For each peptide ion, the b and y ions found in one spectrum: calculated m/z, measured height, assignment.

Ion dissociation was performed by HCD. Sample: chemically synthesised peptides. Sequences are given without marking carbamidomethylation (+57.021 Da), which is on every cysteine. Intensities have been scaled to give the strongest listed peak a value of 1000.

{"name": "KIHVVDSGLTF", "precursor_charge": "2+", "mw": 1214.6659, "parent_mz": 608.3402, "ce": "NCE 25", "mz_array": [166.086,242.186,267.134,379.245,418.735,475.277,478.314,524.271,525.801,577.382,639.298,692.409,738.367,779.441,836.462,949.547,974.494,1050.594,1087.578], "intensity_array": [360,30,920,70,60,270,150,20,750,130,50,100,60,30,220,1000,50,220,20], "annotation": ["y1","b2","y2","b3","b8^2+","b9^2+","b4","y5","b10^2+","b5","y6","b6","y7","b7","b8","b9","y9","b10","y10"]}

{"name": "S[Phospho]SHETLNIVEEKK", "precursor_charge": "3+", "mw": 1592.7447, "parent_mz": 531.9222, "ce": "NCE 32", "mz_array": [147.113,267.150,275.208,316.684,373.226,392.097,404.250,425.161,430.248,521.139,533.293,537.314,601.835,622.187,632.361,670.364,735.271,745.445,849.314,859.488,962.398], "intensity_array": [60,10,240,150,60,20,160,30,40,50,750,10,30,170,1000,20,110,210,360,100,70], "annotation": ["y1","y4^2+","y2","y5^2+","y6^2+","b3","y3","b7^2+","y7^2+","b4","y4","y9^2+","y10^2+","b5","y5","y11^2+","b6","y6","b7","y7","b8"]}

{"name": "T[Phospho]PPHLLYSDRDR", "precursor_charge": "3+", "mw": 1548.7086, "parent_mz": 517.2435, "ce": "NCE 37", "mz_array": [175.119,223.627,290.146,406.188,446.247,462.730,519.272,587.802,636.328,648.306,684.855,811.369,924.453,1037.537], "intensity_array": [460,120,290,50,80,160,330,890,1000,70,100,70,60,50], "annotation": ["y1","y3^2+","y2","y6^2+","y3","y7^2+","y8^2+","y9^2+","y10^2+","y5","y11^2+","y6","y7","y8"]}

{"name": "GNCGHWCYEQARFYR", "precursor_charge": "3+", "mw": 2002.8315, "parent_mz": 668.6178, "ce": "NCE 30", "mz_array": [172.072,175.119,332.102,338.182,420.727,485.251,526.183,566.780,646.796,712.262,739.835,760.301,808.365,836.875,872.293,915.367,916.891,1164.399], "intensity_array": [110,110,80,20,130,70,150,100,470,50,1000,10,350,590,20,10,300,20], "annotation": ["b2","y1","b3","y2","y6^2+","y3","b5","y8^2+","y9^2+","b6","y10^2+","b12^2+","y11^2+","y12^2+","b7","b14^2+","y13^2+","b9"]}

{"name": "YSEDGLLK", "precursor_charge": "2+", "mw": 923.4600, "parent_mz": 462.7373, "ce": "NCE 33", "mz_array": [147.113,251.103,260.197,373.281,430.302,545.329,674.372,761.404], "intensity_array": [440,100,390,30,270,220,350,1000], "annotation": ["y1","b2","y2","y3","y4","y5","y6","y7"]}

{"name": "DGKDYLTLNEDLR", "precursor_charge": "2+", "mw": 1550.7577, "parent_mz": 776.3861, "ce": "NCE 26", "mz_array": [175.119,288.203,301.151,403.230,416.178,532.273,579.241,646.315,690.362,692.325,718.873,759.400,793.373,860.447,906.457,973.531,1136.595,1251.622,1264.569], "intensity_array": [111,1000,222,111,611,56,333,333,222,389,444,389,111,889,56,500,333,444,222], "annotation": ["y1","y2","b3","y3","b4","y4","b5","y5","y11^2+","b6","y12^2+","y6","b7","y7","b8","y8","y9","y10","b11"]}

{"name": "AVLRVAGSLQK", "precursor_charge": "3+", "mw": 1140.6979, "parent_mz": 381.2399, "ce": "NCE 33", "mz_array": [147.113,171.113,220.653,275.171,388.255,429.761,440.298,475.287,486.303,532.309,535.838,539.366,603.346,610.404,667.425,702.414,754.457], "intensity_array": [790,350,80,230,80,100,320,60,1000,200,230,120,100,10,90,80,40], "annotation": ["y1","b2","b4^2+","y2","y3","y8^2+","b4","y4","y9^2+","y5","y10^2+","b5","y6","b6","b7","y7","b8"]}